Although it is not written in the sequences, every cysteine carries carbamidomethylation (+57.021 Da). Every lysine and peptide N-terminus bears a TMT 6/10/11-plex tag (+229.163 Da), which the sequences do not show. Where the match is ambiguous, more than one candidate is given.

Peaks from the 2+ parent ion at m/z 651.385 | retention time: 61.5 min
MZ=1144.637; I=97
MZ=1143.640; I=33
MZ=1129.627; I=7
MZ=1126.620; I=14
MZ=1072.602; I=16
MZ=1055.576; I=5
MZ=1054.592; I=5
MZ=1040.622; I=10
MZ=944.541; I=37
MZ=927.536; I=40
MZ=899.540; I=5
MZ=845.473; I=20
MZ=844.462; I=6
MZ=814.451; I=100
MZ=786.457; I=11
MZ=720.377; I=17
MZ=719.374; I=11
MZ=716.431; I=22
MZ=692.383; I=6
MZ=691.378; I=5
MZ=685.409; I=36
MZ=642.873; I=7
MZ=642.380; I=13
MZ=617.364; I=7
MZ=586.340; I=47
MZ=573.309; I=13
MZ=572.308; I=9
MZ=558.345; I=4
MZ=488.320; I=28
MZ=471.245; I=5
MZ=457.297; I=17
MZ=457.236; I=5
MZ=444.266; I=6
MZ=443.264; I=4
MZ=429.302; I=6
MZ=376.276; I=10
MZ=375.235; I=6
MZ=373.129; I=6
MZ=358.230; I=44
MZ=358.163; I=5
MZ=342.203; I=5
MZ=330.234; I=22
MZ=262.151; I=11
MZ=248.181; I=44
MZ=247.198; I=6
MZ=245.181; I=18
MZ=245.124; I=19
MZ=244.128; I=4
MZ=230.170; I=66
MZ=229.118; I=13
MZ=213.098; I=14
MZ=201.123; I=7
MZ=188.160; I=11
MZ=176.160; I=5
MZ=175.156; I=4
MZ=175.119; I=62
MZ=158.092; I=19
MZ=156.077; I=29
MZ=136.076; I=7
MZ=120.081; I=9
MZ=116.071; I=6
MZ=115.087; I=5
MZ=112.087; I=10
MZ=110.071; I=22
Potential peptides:
- QVEVELLSR (near certain, 99%)
Molecular formula: C54[13C]4H101N14[15N]O18; Calculated monoisotopic mass: 1300.7554 Da; Bonds covered: 8 of 8; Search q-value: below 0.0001; Protein match: Ceramide synthase 2 (CERS2, Q96G23); Taxon: Homo sapiens; Residues the ladder does not order: none
Assignments: 814.451 = b5, 230.170 = tag ion, 175.119 = y1, 586.340 = b3, 358.230 = b1, 927.536 = b6, 944.541 = y8, 685.409 = b4, 488.320 = y4, 716.431 = y6, 330.234 = a1, 845.473 = y7, 158.092 = y1-17, 245.124 = y2-17, 457.297 = b2, 229.118 = int. VE, 642.380 = precursor-18(2+), 786.457 = a5, 262.151 = y2, 1040.622 = b7, 112.087 = imm. R-17, 617.364 = y5, 642.873 = precursor-17(2+), 201.123 = int. LS, 429.302 = a2, 375.235 = y3, 899.540 = a6, 342.203 = int. VEL, 358.163 = int. EVE, 471.245 = int. EVEL, 558.345 = a3

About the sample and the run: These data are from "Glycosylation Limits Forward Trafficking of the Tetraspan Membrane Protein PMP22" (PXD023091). Species: Homo sapiens. Sample details: strain: HEK293; material: cell lysate; treatment: anti-myc co-immunoprecipitation (PMP22 bait); extract: anti-myc immunoprecipitate; method: TMT 6-plex, MudPIT LC-MS/MS. Protease: trypsin. Ion dissociation was performed by HCD.